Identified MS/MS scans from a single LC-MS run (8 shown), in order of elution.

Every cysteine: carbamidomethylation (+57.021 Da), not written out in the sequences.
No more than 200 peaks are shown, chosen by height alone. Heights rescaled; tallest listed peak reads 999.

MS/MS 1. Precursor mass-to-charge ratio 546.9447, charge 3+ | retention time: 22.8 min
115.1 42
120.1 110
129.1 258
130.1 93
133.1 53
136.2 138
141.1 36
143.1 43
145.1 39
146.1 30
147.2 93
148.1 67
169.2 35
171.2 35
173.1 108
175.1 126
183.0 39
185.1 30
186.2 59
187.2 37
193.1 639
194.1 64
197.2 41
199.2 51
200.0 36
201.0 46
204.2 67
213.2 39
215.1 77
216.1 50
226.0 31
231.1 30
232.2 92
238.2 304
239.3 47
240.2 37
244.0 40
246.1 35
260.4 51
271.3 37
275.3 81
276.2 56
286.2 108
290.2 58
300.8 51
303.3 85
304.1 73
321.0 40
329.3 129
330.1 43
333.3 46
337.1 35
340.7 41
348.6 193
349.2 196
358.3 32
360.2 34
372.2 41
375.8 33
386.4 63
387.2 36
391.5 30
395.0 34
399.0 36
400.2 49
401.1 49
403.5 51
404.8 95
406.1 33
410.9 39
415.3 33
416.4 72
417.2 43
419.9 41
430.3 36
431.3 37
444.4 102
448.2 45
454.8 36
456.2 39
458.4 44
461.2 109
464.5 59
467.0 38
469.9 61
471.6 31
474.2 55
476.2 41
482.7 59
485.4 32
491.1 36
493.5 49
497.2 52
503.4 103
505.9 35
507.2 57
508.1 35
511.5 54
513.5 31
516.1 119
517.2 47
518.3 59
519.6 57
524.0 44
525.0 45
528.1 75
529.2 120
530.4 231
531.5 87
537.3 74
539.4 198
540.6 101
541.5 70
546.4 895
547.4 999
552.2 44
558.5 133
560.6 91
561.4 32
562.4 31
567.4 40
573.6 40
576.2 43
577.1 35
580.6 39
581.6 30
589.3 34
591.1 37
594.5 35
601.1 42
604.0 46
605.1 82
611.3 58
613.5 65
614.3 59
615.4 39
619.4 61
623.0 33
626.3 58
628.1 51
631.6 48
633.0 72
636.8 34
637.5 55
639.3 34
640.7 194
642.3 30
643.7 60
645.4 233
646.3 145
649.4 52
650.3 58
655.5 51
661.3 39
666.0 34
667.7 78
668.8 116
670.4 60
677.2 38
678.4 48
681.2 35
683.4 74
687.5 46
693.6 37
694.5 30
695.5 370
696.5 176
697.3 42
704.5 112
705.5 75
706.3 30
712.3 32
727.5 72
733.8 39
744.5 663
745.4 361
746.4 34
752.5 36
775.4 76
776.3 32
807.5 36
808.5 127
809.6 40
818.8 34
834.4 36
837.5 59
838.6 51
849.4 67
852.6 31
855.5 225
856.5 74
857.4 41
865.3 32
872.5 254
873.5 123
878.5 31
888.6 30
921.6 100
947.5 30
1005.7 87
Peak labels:
  175.1 y1
  204.2 a2
  232.2 y2 or b2
  329.3 y3
  360.2 b3
  503.4 y10 2+
  539.4 y5
  560.6 y11 2+
  640.7 y12 2+
  704.5 b13 2+ or y13 2+
  837.5 y8
  1005.7 y10
Interpretation: ACQCNPAGIKPIPGR
Est. probability: 99%
Share of listed intensity explained: 8%
Backbone bonds with an ion: 7 of 14

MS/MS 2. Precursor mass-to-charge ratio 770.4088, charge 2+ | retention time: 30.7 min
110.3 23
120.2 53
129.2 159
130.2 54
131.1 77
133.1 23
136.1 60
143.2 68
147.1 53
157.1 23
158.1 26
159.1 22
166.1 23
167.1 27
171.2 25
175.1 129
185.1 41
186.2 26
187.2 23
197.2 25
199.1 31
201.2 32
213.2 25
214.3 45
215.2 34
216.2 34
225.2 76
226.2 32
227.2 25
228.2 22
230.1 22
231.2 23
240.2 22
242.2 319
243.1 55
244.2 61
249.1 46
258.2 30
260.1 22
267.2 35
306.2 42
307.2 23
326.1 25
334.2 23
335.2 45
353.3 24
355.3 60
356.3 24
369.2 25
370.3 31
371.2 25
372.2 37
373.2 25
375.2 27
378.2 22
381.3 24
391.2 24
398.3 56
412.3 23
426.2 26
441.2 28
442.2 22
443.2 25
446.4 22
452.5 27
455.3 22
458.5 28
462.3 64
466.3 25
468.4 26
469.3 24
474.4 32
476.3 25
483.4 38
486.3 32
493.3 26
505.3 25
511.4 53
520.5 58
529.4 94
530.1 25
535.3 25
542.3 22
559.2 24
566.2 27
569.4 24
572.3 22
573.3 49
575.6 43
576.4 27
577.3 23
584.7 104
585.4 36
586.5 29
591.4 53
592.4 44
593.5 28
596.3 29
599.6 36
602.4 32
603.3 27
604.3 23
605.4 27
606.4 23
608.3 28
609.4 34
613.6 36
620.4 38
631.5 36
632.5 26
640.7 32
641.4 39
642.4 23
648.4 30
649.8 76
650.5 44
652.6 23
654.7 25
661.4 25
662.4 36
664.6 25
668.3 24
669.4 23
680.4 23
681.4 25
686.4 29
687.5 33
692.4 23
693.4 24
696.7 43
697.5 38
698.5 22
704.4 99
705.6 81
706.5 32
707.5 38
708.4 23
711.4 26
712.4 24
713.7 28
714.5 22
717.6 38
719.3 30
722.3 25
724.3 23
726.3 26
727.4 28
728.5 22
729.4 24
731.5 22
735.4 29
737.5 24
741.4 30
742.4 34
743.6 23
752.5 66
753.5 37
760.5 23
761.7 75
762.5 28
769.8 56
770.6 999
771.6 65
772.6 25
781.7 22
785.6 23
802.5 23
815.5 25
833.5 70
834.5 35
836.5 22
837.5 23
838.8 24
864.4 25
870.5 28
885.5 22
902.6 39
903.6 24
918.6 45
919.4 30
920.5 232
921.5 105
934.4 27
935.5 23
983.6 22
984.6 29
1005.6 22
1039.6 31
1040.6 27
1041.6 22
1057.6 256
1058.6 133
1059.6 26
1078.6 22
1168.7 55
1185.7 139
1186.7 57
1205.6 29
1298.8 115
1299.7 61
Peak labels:
  110.3 immonium H
  175.1 y1
  214.3 a2
  225.2 b2-NH3
  242.2 b2
  355.3 b3
  375.2 y3
  455.3 a4
  462.3 y4
  466.3 b4-NH3
  483.4 b4
  573.3 y5-H2O
  591.4 y5
  602.4 b5-H2O
  620.4 b5
  686.4 y6-H2O
  704.4 y6
  707.5 b6
  708.4 b6 M+1
  761.7 precursor-H2O 2+
  815.5 y7-H2O
  833.5 y7
  834.5 y7 M+1
  836.5 b7
  920.5 y8
  921.5 y8 M+1
  1039.6 y9-H2O
  1057.6 y9
  1058.6 y9 M+1
  1078.6 b9
  1185.7 y10
  1186.7 y10 M+1
  1298.8 y11
  1299.7 y11 M+1
Interpretation: LQIQHSELESSIR
Est. probability: 99%
Share of listed intensity explained: 29%
Backbone bonds with an ion: 10 of 12

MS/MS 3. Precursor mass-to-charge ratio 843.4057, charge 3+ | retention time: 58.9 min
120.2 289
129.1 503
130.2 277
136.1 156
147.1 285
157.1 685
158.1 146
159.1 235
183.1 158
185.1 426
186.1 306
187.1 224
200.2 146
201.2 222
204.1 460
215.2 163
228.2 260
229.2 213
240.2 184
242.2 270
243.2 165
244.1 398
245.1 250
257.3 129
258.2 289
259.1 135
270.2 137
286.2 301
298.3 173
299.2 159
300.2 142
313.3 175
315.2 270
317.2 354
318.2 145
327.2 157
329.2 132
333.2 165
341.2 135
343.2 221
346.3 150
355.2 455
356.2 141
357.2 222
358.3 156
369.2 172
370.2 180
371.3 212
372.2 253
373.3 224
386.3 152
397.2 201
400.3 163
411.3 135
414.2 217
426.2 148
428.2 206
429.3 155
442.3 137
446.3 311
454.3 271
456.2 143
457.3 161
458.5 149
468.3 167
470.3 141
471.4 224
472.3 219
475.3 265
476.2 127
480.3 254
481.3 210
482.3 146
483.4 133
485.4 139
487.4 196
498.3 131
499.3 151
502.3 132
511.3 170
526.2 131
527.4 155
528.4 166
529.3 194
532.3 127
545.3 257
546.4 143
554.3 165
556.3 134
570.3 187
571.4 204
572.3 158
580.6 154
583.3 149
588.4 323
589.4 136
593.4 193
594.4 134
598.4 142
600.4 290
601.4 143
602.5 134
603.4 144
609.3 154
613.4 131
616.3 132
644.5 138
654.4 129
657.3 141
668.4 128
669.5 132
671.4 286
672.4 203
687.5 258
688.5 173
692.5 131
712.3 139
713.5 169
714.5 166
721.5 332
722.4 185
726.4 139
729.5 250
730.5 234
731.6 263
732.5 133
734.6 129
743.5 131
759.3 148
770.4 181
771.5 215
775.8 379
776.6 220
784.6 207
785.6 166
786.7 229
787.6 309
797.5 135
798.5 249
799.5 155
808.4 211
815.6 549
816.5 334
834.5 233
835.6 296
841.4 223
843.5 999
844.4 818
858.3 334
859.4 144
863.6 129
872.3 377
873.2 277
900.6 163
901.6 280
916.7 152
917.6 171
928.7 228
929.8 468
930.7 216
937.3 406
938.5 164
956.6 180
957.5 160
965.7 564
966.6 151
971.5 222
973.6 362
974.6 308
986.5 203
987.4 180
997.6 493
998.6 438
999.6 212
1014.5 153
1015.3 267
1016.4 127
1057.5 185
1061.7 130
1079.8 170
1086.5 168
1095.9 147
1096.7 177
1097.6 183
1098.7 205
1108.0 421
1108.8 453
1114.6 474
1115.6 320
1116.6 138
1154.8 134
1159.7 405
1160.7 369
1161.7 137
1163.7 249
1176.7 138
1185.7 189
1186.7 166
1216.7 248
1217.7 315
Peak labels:
  147.1 y1
  228.2 b2
  315.2 a3
  343.2 b3
  346.3 y3
  471.4 b4
  475.3 y4
  588.4 y5
  589.4 y5 M+1
  593.4 y11 2+
  600.4 b5
  601.4 b5 M+1
  657.3 y12 2+
  687.5 y6
  729.5 b6
  815.6 y7
  816.5 y7 M+1
  858.3 b7
  859.4 b7 M+1
  900.6 y16 2+
  928.7 y8
  1057.5 y9
  1086.5 b9
  1114.6 y10
  1115.6 y10 M+1
  1185.7 y11
  1186.7 y11 M+1
Interpretation: VQDQEEELDEQAGEIQVLEQAK
Est. probability: 99%
Share of listed intensity explained: 15%
Backbone bonds with an ion: 18 of 21

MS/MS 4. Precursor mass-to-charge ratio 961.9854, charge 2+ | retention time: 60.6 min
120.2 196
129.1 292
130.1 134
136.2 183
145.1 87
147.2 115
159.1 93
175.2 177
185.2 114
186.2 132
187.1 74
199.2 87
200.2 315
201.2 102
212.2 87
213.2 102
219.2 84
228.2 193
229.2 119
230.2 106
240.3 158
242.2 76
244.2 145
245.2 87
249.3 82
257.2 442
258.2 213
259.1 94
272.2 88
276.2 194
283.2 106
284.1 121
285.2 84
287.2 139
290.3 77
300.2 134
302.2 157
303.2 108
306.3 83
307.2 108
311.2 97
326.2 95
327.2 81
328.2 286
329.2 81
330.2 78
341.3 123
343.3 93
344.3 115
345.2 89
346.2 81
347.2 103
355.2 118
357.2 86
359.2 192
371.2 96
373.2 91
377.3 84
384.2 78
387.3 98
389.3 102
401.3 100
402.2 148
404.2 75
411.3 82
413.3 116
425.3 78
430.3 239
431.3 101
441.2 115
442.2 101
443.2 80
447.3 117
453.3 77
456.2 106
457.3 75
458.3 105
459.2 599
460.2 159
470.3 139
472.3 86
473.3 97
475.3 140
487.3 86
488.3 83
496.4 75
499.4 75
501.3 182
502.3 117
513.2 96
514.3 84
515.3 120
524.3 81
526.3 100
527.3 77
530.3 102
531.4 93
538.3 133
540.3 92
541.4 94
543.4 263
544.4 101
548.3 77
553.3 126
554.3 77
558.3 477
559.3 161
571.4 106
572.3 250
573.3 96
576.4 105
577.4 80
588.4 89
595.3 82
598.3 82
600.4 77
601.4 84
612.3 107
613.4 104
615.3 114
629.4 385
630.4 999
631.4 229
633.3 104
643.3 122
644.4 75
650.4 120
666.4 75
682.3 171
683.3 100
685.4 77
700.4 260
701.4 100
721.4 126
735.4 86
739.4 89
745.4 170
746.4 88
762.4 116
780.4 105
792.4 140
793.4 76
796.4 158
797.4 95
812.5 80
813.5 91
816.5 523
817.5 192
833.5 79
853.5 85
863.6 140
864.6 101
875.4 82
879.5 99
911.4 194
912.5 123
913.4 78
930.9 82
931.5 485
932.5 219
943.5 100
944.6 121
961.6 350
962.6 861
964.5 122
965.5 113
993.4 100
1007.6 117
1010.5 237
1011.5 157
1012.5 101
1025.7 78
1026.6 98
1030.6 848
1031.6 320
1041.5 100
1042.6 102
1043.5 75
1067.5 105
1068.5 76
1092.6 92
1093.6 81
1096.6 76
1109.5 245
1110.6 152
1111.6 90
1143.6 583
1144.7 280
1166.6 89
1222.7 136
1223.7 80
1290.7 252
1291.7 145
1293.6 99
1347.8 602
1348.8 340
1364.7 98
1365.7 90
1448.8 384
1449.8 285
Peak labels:
  120.2 immonium F
  129.1 b2
  175.2 y1
  257.2 b3
  276.2 y2
  300.2 a4
  311.2 b4-NH3
  328.2 b4
  371.2 y3-H2O
  389.3 y3
  447.3 a5
  458.3 b5-NH3
  475.3 b5
  543.4 y5
  544.4 y5 M+1
  548.3 a6
  558.3 b6-H2O
  576.4 b6
  615.3 b7-H2O
  630.4 y6
  631.4 y6 M+1
  633.3 b7
  745.4 y7
  746.4 y7 M+1
  762.4 b8-H2O
  780.4 b8
  816.5 y8
  817.5 y8 M+1
  875.4 b9-H2O
  931.5 y9
  932.5 y9 M+1
  1030.6 y10
  1031.6 y10 M+1
  1143.6 y11
  1144.7 y11 M+1
  1290.7 y12
  1291.7 y12 M+1
  1293.6 b13
  1347.8 y13
  1348.8 y13 M+1
  1448.8 y14
  1449.8 y14 M+1
Interpretation: AGQAFTGFIVDADSPGITR
Est. probability: 99%
Share of listed intensity explained: 36%
Backbone bonds with an ion: 16 of 18

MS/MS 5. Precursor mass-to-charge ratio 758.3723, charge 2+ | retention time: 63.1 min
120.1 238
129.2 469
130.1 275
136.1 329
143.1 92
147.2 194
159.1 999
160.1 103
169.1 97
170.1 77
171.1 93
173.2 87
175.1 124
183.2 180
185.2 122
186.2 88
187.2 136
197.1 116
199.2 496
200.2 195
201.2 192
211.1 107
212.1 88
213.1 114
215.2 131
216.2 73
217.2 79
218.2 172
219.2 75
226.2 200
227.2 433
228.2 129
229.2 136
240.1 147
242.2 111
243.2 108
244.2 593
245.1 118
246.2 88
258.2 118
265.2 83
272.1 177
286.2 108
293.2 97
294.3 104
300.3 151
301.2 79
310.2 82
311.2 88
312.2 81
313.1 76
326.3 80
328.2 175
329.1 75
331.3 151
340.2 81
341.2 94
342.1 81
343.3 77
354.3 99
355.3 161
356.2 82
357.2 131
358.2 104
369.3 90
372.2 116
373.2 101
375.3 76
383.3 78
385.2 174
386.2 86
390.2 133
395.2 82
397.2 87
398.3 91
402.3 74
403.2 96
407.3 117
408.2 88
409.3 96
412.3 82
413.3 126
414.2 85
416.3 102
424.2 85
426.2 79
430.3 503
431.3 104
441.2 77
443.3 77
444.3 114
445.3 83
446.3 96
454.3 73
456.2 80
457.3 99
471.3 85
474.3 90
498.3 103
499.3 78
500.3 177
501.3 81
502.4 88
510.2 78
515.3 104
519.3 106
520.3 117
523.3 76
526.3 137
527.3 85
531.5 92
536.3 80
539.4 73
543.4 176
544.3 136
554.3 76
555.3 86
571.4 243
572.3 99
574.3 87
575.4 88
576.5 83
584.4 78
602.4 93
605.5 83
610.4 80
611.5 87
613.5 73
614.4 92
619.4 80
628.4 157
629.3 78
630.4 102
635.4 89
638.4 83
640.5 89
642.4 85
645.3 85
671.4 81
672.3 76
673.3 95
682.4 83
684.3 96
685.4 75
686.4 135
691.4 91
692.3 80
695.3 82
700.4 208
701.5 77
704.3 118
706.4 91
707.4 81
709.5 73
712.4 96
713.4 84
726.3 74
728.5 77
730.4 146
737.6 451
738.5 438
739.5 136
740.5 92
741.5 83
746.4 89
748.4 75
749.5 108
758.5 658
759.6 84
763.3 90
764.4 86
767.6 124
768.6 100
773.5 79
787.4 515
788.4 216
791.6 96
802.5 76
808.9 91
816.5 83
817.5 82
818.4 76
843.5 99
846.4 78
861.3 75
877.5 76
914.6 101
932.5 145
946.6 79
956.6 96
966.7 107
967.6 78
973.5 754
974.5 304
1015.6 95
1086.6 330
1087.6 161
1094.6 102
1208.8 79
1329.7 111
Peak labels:
  129.2 y1-H2O
  147.2 y1
  226.2 b2-H2O or y2-H2O
  244.2 y2 or b2
  354.3 y3-H2O
  355.3 y3-NH3
  372.2 y3
  402.3 a3
  412.3 b3-H2O
  426.2 y4-NH3
  430.3 b3
  431.3 b3 M+1
  443.3 y4
  500.3 y5
  501.3 y5 M+1
  543.4 b4
  554.3 y6-NH3
  571.4 y6
  572.3 y6 M+1
  700.4 y7
  749.5 precursor-H2O 2+
  787.4 y8
  788.4 y8 M+1
  816.5 b6
  973.5 y9
  974.5 y9 M+1
  1086.6 y10
  1087.6 y10 M+1
  1329.7 y12
Interpretation: WGWLWSEAGAQPK
Est. probability: 99%
Share of listed intensity explained: 24%
Backbone bonds with an ion: 10 of 12

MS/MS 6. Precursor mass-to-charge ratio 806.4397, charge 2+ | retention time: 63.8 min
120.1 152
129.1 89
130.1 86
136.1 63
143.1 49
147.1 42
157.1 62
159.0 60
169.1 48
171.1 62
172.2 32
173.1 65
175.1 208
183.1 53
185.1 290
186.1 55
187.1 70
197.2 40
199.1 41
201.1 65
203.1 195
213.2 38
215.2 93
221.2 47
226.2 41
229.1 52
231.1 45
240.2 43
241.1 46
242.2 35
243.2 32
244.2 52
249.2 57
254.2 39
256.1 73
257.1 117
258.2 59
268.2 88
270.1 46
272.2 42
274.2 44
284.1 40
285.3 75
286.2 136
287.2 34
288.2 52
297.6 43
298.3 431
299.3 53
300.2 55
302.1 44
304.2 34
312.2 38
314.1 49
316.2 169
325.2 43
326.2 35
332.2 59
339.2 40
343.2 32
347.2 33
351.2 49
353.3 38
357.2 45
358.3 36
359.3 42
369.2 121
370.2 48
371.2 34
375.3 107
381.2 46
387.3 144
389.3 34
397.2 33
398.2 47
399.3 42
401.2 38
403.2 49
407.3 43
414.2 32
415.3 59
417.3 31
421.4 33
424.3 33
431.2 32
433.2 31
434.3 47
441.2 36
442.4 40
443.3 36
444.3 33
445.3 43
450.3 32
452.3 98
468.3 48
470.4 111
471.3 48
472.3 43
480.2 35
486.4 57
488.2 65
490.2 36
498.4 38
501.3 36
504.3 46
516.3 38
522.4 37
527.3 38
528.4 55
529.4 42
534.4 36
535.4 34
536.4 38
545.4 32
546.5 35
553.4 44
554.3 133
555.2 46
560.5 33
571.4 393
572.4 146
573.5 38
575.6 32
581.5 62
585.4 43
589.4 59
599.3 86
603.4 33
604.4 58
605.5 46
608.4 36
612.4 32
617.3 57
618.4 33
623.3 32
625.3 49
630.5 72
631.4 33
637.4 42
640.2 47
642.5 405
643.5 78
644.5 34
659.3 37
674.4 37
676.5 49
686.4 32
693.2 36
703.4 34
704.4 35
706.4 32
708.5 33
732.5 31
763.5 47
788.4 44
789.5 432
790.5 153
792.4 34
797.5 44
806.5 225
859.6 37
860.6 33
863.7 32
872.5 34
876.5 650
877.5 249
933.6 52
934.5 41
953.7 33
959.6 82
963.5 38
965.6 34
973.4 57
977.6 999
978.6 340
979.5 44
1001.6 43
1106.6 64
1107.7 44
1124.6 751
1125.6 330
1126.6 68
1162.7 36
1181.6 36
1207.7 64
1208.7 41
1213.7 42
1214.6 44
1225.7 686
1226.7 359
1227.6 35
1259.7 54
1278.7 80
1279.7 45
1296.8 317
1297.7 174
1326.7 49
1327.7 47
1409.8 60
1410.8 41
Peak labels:
  120.1 immonium F
  175.1 y1 or a2
  185.1 b2-H2O
  203.1 b2
  298.3 b3-H2O
  316.2 b3
  359.3 a4
  369.2 b4-H2O
  375.3 y3
  387.3 b4
  470.4 b5-H2O
  471.3 b5-H2O M+1
  488.2 b5
  553.4 y5-H2O
  554.3 y5-NH3
  555.2 y5-NH3 M+1
  571.4 y5
  572.4 y5 M+1
  642.5 y6
  643.5 y6 M+1
  789.5 y7
  790.5 y7 M+1
  876.5 y8
  877.5 y8 M+1
  959.6 y9-H2O
  977.6 y9
  978.6 y9 M+1
  1106.6 y10-H2O
  1124.6 y10
  1125.6 y10 M+1
  1225.7 y11
  1226.7 y11 M+1
  1278.7 y12-H2O
  1296.8 y12
  1297.7 y12 M+1
Interpretation: TTLATFTSFAPVSIR
Est. probability: 99%
Share of listed intensity explained: 54%
Backbone bonds with an ion: 10 of 14

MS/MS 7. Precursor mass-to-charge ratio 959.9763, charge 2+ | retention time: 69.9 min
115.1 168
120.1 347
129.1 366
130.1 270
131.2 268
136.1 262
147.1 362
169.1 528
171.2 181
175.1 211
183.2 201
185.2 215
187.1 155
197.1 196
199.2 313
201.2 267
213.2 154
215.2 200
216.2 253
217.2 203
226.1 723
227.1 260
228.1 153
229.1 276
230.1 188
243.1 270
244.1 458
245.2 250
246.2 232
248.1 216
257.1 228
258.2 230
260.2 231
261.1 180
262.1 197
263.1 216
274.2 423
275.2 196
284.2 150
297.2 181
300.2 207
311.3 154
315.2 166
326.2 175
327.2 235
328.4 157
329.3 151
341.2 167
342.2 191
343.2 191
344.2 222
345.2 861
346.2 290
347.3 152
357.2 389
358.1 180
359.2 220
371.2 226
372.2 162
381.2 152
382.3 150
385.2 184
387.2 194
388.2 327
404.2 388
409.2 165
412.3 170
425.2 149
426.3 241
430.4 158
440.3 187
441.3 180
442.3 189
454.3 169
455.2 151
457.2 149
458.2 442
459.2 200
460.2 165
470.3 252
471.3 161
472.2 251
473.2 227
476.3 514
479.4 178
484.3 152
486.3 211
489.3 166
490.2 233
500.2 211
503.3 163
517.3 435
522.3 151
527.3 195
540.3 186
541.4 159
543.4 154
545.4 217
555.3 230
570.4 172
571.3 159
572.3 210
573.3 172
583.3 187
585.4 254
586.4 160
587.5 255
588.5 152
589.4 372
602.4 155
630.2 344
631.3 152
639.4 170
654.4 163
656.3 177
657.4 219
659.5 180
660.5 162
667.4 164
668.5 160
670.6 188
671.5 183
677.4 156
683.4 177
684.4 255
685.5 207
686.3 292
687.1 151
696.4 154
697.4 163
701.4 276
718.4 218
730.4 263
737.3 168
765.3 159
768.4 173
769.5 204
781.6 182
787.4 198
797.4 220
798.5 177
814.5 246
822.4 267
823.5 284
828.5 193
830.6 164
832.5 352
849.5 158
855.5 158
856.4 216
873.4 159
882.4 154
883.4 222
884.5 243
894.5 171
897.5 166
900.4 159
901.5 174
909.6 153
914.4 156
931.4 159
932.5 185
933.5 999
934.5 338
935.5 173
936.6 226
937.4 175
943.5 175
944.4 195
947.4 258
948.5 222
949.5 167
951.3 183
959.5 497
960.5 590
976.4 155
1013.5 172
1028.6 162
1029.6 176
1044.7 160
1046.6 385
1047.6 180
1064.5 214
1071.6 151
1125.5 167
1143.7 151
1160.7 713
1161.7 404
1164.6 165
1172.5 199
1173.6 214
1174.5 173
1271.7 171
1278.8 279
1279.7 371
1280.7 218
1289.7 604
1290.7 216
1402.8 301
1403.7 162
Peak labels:
  129.1 y1-H2O
  147.1 y1
  260.2 y2
  274.2 b2
  371.2 b3-NH3 or y3-H2O
  388.2 b3
  476.3 y4
  489.3 a4
  500.2 b4-NH3
  517.3 b4
  589.4 y5
  630.2 b5
  631.3 b5 M+1
  701.4 y6-NH3
  718.4 y6
  832.5 y7
  856.4 b7-NH3
  873.4 b7
  933.5 y8
  934.5 y8 M+1
  1046.6 y9
  1047.6 y9 M+1
  1160.7 y10
  1161.7 y10 M+1
  1289.7 y11
  1290.7 y11 M+1
  1402.8 y12
  1403.7 y12 M+1
Interpretation: LCNELENLTNELSELK
Est. probability: 99%
Share of listed intensity explained: 21%
Backbone bonds with an ion: 13 of 15

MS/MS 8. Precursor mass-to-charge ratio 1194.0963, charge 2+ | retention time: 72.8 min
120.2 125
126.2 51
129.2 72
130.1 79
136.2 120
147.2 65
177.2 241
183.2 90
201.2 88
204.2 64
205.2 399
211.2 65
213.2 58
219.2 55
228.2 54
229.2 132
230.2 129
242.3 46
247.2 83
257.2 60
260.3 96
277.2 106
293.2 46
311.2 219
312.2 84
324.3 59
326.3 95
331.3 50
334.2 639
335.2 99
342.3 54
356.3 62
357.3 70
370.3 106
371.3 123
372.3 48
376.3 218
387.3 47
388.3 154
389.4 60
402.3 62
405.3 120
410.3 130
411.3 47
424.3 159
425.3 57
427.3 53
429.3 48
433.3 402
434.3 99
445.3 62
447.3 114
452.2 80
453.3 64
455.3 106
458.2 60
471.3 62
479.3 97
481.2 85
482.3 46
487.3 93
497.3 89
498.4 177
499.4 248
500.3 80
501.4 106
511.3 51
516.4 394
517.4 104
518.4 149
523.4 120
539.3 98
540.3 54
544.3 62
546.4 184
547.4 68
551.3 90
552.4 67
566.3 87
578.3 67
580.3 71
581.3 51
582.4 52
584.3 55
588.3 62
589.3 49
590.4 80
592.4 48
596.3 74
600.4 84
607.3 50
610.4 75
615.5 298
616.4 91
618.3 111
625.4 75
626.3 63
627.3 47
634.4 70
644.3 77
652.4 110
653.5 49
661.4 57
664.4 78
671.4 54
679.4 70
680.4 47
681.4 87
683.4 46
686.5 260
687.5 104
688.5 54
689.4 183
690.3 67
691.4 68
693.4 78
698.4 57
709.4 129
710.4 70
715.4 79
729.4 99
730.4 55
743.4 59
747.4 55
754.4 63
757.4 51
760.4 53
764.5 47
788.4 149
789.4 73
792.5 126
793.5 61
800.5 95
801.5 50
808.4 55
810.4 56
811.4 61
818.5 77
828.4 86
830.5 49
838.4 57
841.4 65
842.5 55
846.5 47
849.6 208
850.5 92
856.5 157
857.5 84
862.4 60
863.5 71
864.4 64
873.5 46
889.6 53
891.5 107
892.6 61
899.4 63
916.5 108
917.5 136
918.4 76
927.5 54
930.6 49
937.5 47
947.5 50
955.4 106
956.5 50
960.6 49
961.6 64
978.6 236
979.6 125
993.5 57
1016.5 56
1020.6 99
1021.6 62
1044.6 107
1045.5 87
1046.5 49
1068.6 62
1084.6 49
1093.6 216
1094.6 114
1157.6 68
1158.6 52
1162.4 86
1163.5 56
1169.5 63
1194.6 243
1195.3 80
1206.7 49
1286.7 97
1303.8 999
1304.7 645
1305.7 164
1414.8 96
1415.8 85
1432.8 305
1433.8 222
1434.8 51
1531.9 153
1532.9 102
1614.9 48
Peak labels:
  120.2 immonium F
  129.2 y1-H2O
  130.1 y1-NH3
  136.2 immonium Y
  147.2 y1
  177.2 a2
  205.2 b2
  242.3 y2-H2O
  260.3 y2
  334.2 b3
  370.3 y3-H2O
  371.3 y3-NH3
  388.3 y3
  405.3 a4
  433.3 b4
  434.3 b4 M+1
  498.4 y4-H2O
  499.4 y4-NH3
  500.3 y4-NH3 M+1
  516.4 y4
  517.4 y4 M+1
  518.4 a5
  546.4 b5
  547.4 b5 M+1
  615.5 y5
  616.4 y5 M+1
  652.4 y11 2+
  681.4 a6
  686.5 y6
  687.5 y6 M+1
  691.4 b6-H2O
  709.4 b6
  710.4 b6 M+1
  828.4 a7
  838.4 b7-H2O
  849.6 y7
  850.5 y7 M+1
  856.5 b7
  857.5 b7 M+1
  927.5 a8
  937.5 b8-H2O
  955.4 b8
  956.5 b8 M+1
  960.6 y8-H2O
  961.6 y8-NH3
  978.6 y8
  979.6 y8 M+1
  1084.6 b9
  1093.6 y9
  1094.6 y9 M+1
  1206.7 y10
  1303.8 y11
  1304.7 y11 M+1
  1414.8 y12-H2O
  1432.8 y12
  1433.8 y12 M+1
  1531.9 y13
  1532.9 y13 M+1
Interpretation: GFEVLYM[+15.9949]VEPIDEYAVQQLK
Est. probability: 99%
Share of listed intensity explained: 48%
Backbone bonds with an ion: 18 of 19

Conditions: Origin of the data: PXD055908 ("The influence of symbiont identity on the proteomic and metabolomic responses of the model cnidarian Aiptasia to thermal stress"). Biological source: Exaiptasia diaphana. Experimental condition: material: host tissue fraction (symbionts removed). For digestion, trypsin was used. The measurements used Orbitrap Fusion Lumos as the mass spectrometer and HCD for fragmentation. Low-resolution MS/MS; allow 0.5 m/z on fragment masses.